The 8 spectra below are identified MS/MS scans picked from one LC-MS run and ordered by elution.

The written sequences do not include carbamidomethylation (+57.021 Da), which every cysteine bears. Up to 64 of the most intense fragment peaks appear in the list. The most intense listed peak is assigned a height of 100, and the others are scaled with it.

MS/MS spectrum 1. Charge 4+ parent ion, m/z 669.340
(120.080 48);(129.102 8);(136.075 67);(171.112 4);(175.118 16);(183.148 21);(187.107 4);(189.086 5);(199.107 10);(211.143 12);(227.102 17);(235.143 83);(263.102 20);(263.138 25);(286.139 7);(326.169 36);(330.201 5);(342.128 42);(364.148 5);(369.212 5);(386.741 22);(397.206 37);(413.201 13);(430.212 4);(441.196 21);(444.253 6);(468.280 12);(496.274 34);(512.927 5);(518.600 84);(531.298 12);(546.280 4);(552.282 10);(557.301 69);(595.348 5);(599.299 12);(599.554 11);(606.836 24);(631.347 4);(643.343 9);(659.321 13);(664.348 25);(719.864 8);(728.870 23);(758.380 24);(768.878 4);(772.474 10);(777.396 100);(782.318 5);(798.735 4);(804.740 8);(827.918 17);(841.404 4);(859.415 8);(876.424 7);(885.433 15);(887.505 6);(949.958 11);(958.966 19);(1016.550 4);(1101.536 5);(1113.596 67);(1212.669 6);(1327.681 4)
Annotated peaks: 175.118 -> y1 +R; 531.298 -> y4 +NNK; 330.201 -> y5²⁺ +K; 772.474 -> y6 +I; 386.741 -> y6²⁺; 887.505 -> y7 +D; 444.253 -> y7²⁺; 1016.550 -> y8 +E; 1113.596 -> y9 +P; 557.301 -> y9²⁺; 1212.669 -> y10 +V; 606.836 -> y10²⁺; 1327.681 -> y11 +D; 664.348 -> y11²⁺; 728.870 -> y12²⁺ +E; 777.396 -> y13²⁺ +P; 518.600 -> y13³⁺; 827.918 -> y14²⁺ +T; 552.282 -> y14³⁺; 885.433 -> y15²⁺ +D; 958.966 -> y16²⁺ +F; 1101.536 -> y19²⁺ +DAV; 804.740 -> y21³⁺ +PL; 263.138 -> b2 +VY; 719.864 -> y12-H2O²⁺; 768.878 -> y13-NH3²⁺; 876.424 -> y15-H2O²⁺; 949.958 -> y16-H2O²⁺; 235.143 -> a2; 171.112 -> int. AV; 183.148 -> int. PL-CO; 199.107 -> int. TP; 211.143 -> int. PL; 227.102 -> int. PE; 263.102 -> int. FD; 286.139 -> int. DAV; 326.169 -> int. PLD; 342.128 -> int. PED; 364.148 -> int. FDT; 397.206 -> int. PLDA; 441.196 -> int. PEDV; 496.274 -> int. PLDAV; 643.343 -> int. PLDAVF; 120.080 -> imm F; 136.075 -> imm Y
Plausible peptides: {"VYPLDAVFDTPEDVPEDIKNNKR": "99%"}

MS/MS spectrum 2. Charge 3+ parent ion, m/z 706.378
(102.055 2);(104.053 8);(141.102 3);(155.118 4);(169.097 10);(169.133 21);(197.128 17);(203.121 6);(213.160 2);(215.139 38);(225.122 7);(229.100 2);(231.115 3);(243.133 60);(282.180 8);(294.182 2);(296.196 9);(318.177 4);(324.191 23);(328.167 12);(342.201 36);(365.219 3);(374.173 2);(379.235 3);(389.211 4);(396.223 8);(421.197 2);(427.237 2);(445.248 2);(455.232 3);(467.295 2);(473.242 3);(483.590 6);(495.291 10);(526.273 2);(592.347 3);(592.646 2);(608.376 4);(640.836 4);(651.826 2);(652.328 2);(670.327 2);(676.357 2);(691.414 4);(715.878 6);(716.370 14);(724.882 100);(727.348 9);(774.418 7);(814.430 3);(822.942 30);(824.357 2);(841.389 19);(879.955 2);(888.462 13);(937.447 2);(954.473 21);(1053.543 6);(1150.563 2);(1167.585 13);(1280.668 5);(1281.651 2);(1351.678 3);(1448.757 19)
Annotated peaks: 318.177 -> y3 +GNK; 389.211 -> y4 +A; 526.273 -> y5 +H; 670.327 -> y7 +GS; 727.348 -> y8 +G; 841.389 -> y9 +N; 421.197 -> y9²⁺; 954.473 -> y10 +I; 1053.543 -> y11 +V; 1167.585 -> y12 +N; 1280.668 -> y13 +L; 640.836 -> y13²⁺; 676.357 -> y14²⁺ +A; 1448.757 -> y15 +P; 724.882 -> y15²⁺; 774.418 -> y16²⁺ +V; 822.942 -> y17²⁺ +P; 888.462 -> y18²⁺ +M; 592.646 -> y18³⁺; 243.133 -> b2 +EL; 342.201 -> b3 +V; 473.242 -> b4 +M; 824.357 -> y9-NH3; 937.447 -> y10-NH3; 1150.563 -> y12-NH3; 715.878 -> y15-H2O²⁺; 716.370 -> y15-NH3²⁺; 814.430 -> y17-NH3²⁺; 879.955 -> y18-NH3²⁺; 225.122 -> b2-H2O; 324.191 -> b3-H2O; 455.232 -> b4-H2O; 102.055 -> a1; 215.139 -> a2; 445.248 -> a4; 141.102 -> int. PA-CO; 169.097 -> int. PA; 169.133 -> int. PV-CO; 197.128 -> int. PV; 203.121 -> int. VM-CO; 213.160 -> int. LV; 229.100 -> int. MP; 231.115 -> int. VM; 282.180 -> int. PAL; 294.182 -> int. PVP; 328.167 -> int. VMP; 365.219 -> int. PVPA; 396.223 -> int. PALN; 427.237 -> int. VMPV; 495.291 -> int. PALNV; 592.347 -> int. PVPALN; 608.376 -> int. PALNVI; 104.053 -> imm M
Plausible peptides: {"ELVMPVPALNVINGGSHAGNK": "99%"}

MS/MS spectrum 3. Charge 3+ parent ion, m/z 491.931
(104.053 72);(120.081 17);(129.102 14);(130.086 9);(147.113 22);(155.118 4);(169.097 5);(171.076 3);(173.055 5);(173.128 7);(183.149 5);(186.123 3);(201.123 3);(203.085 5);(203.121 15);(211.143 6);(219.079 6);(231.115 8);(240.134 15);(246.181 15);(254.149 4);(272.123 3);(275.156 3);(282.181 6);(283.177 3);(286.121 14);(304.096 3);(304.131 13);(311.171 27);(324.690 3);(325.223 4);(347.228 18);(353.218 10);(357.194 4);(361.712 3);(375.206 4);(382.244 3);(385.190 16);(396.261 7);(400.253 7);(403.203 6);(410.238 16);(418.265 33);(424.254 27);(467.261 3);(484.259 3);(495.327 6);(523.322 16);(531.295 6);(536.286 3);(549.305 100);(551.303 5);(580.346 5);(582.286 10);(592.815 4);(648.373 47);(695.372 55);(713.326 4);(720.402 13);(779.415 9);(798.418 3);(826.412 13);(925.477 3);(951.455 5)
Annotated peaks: 147.113 -> y1 +K; 246.181 -> y2 +V; 347.228 -> y3 +T; 418.265 -> y4 +A; 549.305 -> y5 +M; 275.156 -> y5²⁺; 648.373 -> y6 +V; 324.690 -> y6²⁺; 779.415 -> y7 +M; 951.455 -> y9 +GD; 211.143 -> b2 +LP; 282.181 -> b3 +A; 353.218 -> b4 +A; 424.254 -> b5 +A; 523.322 -> b6 +V; 580.346 -> b7 +G; 695.372 -> b8 +D; 826.412 -> b9 +M; 925.477 -> b10 +V; 129.102 -> y1-H2O; 130.086 -> y1-NH3; 400.253 -> y4-H2O; 201.123 -> y4-NH3²⁺; 531.295 -> y5-H2O; 183.149 -> a2; 325.223 -> a4; 396.261 -> a5; 495.327 -> a6; 798.418 -> a9; 169.097 -> int. PA; 173.055 -> int. GD; 203.085 -> int. MA; 203.121 -> int. MV-CO; 231.115 -> int. MV; 240.134 -> int. PAA; 272.123 -> int. VGD; 286.121 -> int. MAT-H2O; 304.096 -> int. GDM; 304.131 -> int. MAT; 311.171 -> int. PAAA; 403.203 -> int. VMAT; 410.238 -> int. PAAAV; 467.261 -> int. PAAAVG; 104.053 -> imm M
Plausible peptides: {"LPAAAVGDMVMATVK": "99%"}

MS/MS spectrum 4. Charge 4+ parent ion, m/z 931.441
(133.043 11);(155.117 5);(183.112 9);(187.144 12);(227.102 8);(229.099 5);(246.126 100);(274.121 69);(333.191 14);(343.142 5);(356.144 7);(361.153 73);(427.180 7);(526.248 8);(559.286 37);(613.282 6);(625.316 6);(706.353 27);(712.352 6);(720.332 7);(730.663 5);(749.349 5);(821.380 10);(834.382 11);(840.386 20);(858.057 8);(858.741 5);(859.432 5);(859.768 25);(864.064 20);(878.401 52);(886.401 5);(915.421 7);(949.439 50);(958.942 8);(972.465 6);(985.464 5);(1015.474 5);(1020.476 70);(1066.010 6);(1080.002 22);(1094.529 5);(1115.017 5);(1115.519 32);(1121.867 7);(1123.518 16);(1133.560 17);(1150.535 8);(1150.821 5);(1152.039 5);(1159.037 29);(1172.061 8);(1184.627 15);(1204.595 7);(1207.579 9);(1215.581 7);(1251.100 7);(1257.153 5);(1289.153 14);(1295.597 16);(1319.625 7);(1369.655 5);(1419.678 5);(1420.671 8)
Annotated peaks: 333.191 -> y2 +WK; 559.286 -> y4 +PE; 706.353 -> y5 +F; 821.380 -> y6 +D; 878.401 -> y7 +G; 949.439 -> y8 +A; 1020.476 -> y9 +A; 1133.560 -> y10 +I; 1204.595 -> y11 +A; 1319.625 -> y12 +D; 1420.671 -> y13 +T; 1150.535 -> y33³⁺; 274.121 -> b2 +CL; 361.153 -> b3 +S; 886.401 -> b8; 985.464 -> b9 +V; 730.663 -> b21³⁺; 1152.039 -> b22²⁺ +L; 840.386 -> b24³⁺ +TD; 1295.597 -> b25²⁺ +A; 864.064 -> b25³⁺; 343.142 -> b3-H2O; 133.043 -> a1; 246.126 -> a2; 227.102 -> int. PE; 356.144 -> int. PEE; 427.180 -> int. PEEA; 526.248 -> int. PEEAV; 625.316 -> int. PEEAVV
Plausible peptides: {"CLSPEEAVVVGGTNHSHATQDLTDAIAAGDFPEWK": "90%"}

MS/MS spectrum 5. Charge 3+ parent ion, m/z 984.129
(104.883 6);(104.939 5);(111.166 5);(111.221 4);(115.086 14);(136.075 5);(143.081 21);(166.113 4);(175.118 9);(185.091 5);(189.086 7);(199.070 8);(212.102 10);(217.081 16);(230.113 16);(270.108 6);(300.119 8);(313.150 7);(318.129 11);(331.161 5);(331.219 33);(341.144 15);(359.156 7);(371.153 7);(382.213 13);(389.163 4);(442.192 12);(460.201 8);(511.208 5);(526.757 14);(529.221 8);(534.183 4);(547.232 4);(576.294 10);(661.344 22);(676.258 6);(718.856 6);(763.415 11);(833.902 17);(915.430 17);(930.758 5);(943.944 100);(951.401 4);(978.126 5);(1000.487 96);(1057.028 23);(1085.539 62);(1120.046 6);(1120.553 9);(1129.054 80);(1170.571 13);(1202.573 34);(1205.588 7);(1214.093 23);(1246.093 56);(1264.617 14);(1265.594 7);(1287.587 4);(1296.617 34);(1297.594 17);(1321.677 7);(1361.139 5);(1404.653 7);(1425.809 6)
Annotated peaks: 175.118 -> y1 +R; 331.219 -> y2 +R; 166.113 -> y2²⁺; 763.415 -> y6; 382.213 -> y6²⁺; 526.757 -> y9²⁺ +SSD; 576.294 -> y10²⁺ +V; 1321.677 -> y12 +AV; 661.344 -> y12²⁺; 718.856 -> y13²⁺ +D; 833.902 -> y15²⁺ +TE; 915.430 -> y16²⁺ +Y; 943.944 -> y17²⁺ +G; 1000.487 -> y18²⁺ +L; 1057.028 -> y19²⁺ +I; 1085.539 -> y20²⁺ +G; 1129.054 -> y21²⁺ +S; 1202.573 -> y22²⁺ +M(+15.99); 1246.093 -> y23²⁺ +S; 1296.617 -> y24²⁺ +T; 1361.139 -> y25²⁺ +E; 1404.653 -> y26²⁺ +S; 143.081 -> b2 +AA; 230.113 -> b3 +S; 359.156 -> b4 +E; 460.201 -> b5 +T; 547.232 -> b6 +S; 951.401 -> b10; 1120.046 -> y21-H2O²⁺; 1170.571 -> y22-CH4SO²⁺; 1214.093 -> y23-CH4SO²⁺; 1264.617 -> y24-CH4SO²⁺; 212.102 -> b3-H2O; 341.144 -> b4-H2O; 442.192 -> b5-H2O; 529.221 -> b6-H2O; 676.258 -> b7-H2O; 115.086 -> a2; 331.161 -> a4; 978.126 -> p-H2O³⁺; 189.086 -> int. TS; 199.070 -> int. SE-H2O; 217.081 -> int. SE; 300.119 -> int. SET-H2O; 318.129 -> int. SET; 389.163 -> int. ASET; 136.075 -> imm Y; 1120.553 -> y21-H2O²⁺ M+1
Plausible peptides: {"AASETSM(+15.99)SGILGYTEDAVVSSDFIGDRR": "99%"}

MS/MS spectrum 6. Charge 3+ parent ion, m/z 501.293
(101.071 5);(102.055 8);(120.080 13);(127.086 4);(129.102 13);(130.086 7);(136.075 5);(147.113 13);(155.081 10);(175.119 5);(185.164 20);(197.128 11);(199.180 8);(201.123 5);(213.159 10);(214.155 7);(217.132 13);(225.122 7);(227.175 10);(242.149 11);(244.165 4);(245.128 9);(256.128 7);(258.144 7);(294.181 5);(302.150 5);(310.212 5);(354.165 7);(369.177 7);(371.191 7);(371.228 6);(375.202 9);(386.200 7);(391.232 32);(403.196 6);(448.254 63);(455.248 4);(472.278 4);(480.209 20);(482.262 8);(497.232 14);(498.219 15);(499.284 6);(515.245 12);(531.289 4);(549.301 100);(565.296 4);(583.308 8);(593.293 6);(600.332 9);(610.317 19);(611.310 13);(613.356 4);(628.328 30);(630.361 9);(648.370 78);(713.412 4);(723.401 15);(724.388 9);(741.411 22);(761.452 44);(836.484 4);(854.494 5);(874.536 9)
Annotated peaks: 147.113 -> y1 +K; 294.181 -> y2 +F; 391.232 -> y3 +P; 448.254 -> y4 +G; 549.301 -> y5 +T; 648.370 -> y6 +V; 761.452 -> y7 +L; 874.536 -> y8 +L; 242.149 -> b2 +QL; 371.191 -> b3 +E; 515.245 -> b5 +SG; 628.328 -> b6 +L; 741.411 -> b7 +L; 854.494 -> b8 +L; 129.102 -> y1-H2O; 130.086 -> y1-NH3; 531.289 -> y5-H2O; 630.361 -> y6-H2O; 225.122 -> b2-NH3; 354.165 -> b3-NH3; 497.232 -> b5-H2O; 498.219 -> b5-NH3; 610.317 -> b6-H2O; 723.401 -> b7-H2O; 724.388 -> b7-NH3; 836.484 -> b8-H2O; 101.071 -> a1; 214.155 -> a2; 600.332 -> a6; 713.412 -> a7; 127.086 -> int. GP-CO; 155.081 -> int. GP; 185.164 -> int. LV-CO; 199.180 -> int. LL-CO; 201.123 -> int. VT; 213.159 -> int. LV; 217.132 -> int. PF-CO; 227.175 -> int. LL; 245.128 -> int. PF; 256.128 -> int. TGP; 258.144 -> int. SGL; 302.150 -> int. GPF; 371.228 -> int. SGLL; 403.196 -> int. TGPF; 102.055 -> imm E; 120.080 -> imm F
Plausible peptides: {"QLESGLLLVTGPFK": "99%"}

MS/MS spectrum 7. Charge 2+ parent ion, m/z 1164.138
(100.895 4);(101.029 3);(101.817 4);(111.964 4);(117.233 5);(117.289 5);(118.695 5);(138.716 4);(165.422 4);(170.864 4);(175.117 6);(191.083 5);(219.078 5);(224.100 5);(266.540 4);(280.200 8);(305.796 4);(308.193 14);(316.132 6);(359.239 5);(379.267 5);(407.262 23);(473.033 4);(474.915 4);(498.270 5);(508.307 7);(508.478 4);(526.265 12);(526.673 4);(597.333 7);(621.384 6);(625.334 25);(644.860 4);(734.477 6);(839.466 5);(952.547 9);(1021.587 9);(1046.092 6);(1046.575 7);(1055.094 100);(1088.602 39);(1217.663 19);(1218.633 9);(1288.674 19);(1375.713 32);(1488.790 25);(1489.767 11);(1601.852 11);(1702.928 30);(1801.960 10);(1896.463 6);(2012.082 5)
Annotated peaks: 175.117 -> y1 +R; 359.239 -> y3 +AL; 1088.602 -> y9; 1217.663 -> y10 +E; 1288.674 -> y11 +A; 1375.713 -> y12 +S; 1488.790 -> y13 +L; 1702.928 -> y15 +TL; 1055.094 -> y19²⁺; 219.078 -> b2 +M(+15.99)A; 316.132 -> b3 +P; 526.265 -> b5 +PL; 625.334 -> b6 +V; 839.466 -> b8 +TL; 952.547 -> b9 +L; 1046.092 -> y19-H2O²⁺; 1046.575 -> y19-NH3²⁺; 191.083 -> a2; 498.270 -> a5; 308.193 -> int. PPL; 407.262 -> int. PPLV; 508.307 -> int. PPLVT
Plausible peptides: {"M(+15.99)APPLVTLLSAEPEIQYVALR": "99%"}

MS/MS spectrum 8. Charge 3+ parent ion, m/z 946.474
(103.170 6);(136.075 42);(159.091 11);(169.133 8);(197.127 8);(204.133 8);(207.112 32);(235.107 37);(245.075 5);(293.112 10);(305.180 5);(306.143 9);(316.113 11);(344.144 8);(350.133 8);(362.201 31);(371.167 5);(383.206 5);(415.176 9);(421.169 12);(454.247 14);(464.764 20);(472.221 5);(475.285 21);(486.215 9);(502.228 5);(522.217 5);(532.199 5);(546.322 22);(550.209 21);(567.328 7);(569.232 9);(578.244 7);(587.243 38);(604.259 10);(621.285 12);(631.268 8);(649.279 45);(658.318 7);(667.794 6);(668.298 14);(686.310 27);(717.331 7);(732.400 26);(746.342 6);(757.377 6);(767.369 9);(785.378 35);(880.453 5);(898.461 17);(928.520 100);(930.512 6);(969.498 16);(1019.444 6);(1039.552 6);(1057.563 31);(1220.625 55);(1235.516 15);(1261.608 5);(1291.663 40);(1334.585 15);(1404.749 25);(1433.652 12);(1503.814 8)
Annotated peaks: 204.133 -> y2 +GK; 305.180 -> y3 +T; 362.201 -> y4 +G; 475.285 -> y5 +I; 546.322 -> y6 +A; 732.400 -> y7 +W; 928.520 -> y9 +PV; 464.764 -> y9²⁺; 1057.563 -> y10 +E; 1220.625 -> y11 +Y; 1291.663 -> y12 +A; 1404.749 -> y13 +I; 1503.814 -> y14 +V; 235.107 -> b2 +AY; 306.143 -> b3 +A; 421.169 -> b4 +D; 550.209 -> b5 +E; 649.279 -> b6 +V; 1019.444 -> b9 +PSW; 1235.516 -> b11 +TD; 1334.585 -> b12 +V; 1433.652 -> b13 +V; 1039.552 -> y10-H2O; 532.199 -> b5-H2O; 631.268 -> b6-H2O; 207.112 -> a2; 522.217 -> a5; 621.285 -> a6; 169.133 -> int. VP-CO; 197.127 -> int. VP; 245.075 -> int. DE; 293.112 -> int. YE; 316.113 -> int. ADE; 344.144 -> int. DEV; 350.133 -> int. YAD; 371.167 -> int. PSW; 383.206 -> int. PVW; 472.221 -> int. PSWT; 502.228 -> int. WTDV; 567.328 -> int. PVWAI; 587.243 -> int. PSWTD; 686.310 -> int. PSWTDV; 136.075 -> imm Y; 159.091 -> imm W
Plausible peptides: {"AYADEVPSWTDVVIAYEPVWAIGTGK": "99%"}

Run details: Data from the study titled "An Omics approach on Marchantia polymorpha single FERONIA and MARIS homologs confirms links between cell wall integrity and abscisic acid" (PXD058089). The sample material stems from Marchantia polymorpha. Sample conditions: run type: fraction series; material: thallus with rhizoids; pooled conditions: Tak-1, Tak-2, Mpfer-1, Mpmri-1; extract: strong cation exchange fractionation; fraction: SCX fraction 8. Digestion was done with trypsin. The fragmentation method was HCD, and the measurements were made on Q Exactive Plus.